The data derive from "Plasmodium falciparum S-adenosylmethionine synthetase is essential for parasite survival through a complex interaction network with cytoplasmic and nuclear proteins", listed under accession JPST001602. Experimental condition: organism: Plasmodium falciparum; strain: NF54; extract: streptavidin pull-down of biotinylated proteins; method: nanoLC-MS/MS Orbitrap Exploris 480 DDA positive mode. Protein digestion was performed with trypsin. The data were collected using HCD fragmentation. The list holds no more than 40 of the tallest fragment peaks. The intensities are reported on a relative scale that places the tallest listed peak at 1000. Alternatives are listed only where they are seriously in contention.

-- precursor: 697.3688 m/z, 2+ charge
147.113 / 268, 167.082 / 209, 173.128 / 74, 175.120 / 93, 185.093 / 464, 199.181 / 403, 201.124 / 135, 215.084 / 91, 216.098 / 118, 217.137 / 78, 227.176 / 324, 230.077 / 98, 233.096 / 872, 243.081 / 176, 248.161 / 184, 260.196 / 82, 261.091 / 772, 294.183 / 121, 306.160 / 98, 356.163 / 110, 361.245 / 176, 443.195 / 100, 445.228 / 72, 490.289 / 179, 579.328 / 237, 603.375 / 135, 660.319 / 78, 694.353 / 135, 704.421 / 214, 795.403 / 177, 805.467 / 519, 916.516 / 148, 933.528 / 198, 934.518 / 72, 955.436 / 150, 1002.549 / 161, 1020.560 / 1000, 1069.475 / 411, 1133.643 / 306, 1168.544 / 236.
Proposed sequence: EMISQTTLELTK (0.99)
Mass error: +4.3 ppm
Explained intensity: 61%
Bond coverage: 10 of 11
Residues whose order the peaks leave open: E1-M2
Marked peaks: 147.113 [y1], 173.128 [internal IS-CO], 201.124 [internal IS], 216.098 [internal SQ], 233.096 [a2], 243.081 [b2-H2O], 248.161 [y2], 261.091 [b2], 356.163 [b3-H2O], 361.245 [y3], 443.195 [b4-H2O], 445.228 [internal TTLE], 490.289 [y4], 603.375 [y5], 704.421 [y6], 805.467 [y7], 933.528 [y8], 1002.549 [y9-H2O], 1020.560 [y9], 1133.643 [y10]